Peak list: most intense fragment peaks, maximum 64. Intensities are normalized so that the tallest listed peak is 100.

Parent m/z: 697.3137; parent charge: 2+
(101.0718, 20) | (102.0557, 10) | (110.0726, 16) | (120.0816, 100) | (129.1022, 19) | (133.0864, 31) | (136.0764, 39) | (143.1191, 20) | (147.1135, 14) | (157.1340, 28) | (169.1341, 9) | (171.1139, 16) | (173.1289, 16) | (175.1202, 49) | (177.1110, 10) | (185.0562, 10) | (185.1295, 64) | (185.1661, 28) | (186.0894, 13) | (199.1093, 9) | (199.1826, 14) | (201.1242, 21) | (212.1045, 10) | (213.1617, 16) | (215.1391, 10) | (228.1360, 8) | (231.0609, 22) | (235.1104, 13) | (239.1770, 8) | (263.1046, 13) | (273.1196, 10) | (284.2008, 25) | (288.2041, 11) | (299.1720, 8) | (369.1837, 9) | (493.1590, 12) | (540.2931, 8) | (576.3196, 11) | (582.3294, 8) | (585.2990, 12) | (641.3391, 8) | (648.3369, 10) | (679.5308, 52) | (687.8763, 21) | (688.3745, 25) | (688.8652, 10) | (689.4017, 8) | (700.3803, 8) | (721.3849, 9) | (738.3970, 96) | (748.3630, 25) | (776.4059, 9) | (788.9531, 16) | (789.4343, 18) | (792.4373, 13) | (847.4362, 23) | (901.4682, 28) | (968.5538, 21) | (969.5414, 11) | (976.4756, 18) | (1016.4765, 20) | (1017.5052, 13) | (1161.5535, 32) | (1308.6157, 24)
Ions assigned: 175.1202 = y1+, 540.2931 = y4+, 641.3391 = y5+, 738.3970 = y6+, 901.4682 = y7+, 1016.4765 = y8+, 231.0609 = b2+, 493.1590 = b4+, 120.0816 = imm(F), 136.0764 = imm(Y)
Sequences that fit:
#1 N[+0.9840]DFDYPTFFAR (prob. 0.98)
Backbone bonds with an ion: 7 of 10
Protein: Galactosylceramide sulfotransferase (GAL3ST1, Q99999)
Protein positions: 113-123
Taxon: Homo sapiens
Measured neutral mass: 1392.613 Da
Order not fixed by the main ion series: N1-D2, F8-A10

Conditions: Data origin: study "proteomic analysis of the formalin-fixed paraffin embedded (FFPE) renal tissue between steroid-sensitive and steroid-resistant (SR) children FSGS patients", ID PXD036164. The sample originates from Homo sapiens. The sample: material: kidney biopsy, formalin-fixed paraffin-embedded; clinical group: focal segmental glomerulosclerosis (children). Proteins were proteolysed with trypsin. Instrument and fragmentation method: Q Exactive HF, HCD.